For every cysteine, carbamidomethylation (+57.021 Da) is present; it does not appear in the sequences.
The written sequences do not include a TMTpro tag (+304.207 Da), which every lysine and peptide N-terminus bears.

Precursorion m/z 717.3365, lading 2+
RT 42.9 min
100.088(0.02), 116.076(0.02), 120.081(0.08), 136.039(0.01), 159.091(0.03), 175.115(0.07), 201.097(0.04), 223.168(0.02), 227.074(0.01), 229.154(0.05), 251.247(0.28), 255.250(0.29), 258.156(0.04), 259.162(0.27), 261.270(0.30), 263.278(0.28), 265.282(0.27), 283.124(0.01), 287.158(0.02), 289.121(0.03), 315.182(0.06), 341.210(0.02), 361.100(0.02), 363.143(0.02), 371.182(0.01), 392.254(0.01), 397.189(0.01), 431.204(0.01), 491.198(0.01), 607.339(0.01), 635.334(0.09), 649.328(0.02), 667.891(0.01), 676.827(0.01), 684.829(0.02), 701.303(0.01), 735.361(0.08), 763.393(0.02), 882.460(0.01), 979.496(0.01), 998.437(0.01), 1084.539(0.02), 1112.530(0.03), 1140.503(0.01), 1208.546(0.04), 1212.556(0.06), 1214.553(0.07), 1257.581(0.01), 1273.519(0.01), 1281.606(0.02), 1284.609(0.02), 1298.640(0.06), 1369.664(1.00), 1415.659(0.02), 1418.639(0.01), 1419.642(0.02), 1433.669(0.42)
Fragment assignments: 120.081 imm F, 258.156 y2-64, 392.254 b1, 607.339 a3, 635.334 b3, 763.393 b4, 979.496 b6-18, 1112.530 b7, 1433.669 parent
Best candidate: SQDQFSDM[Oxidation]R
Match confidence: 90%
Modified residues: oxidation on M8
Monoisotopic mass: 1432.6577 Da
Precursor mass error: +0.5 ppm
Intensity explained: 16%
Bonds covered: 4 of 8
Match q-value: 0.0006
Neutral mass: 1432.658 Da
Residues the ladder does not order: Q2-D3, F5-D7, M8-R9

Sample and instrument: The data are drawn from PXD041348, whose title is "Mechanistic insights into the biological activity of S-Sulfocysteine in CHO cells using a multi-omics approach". In terms of species, the sample is from Cricetulus griseus. Experimental condition: run type: fraction series; strain: CHO-K1 GS; material: cells; extract: tryptic peptides, high pH reversed-phase fraction; fraction: fraction 1. Enzyme: trypsin. Acquired on timsTOF Pro.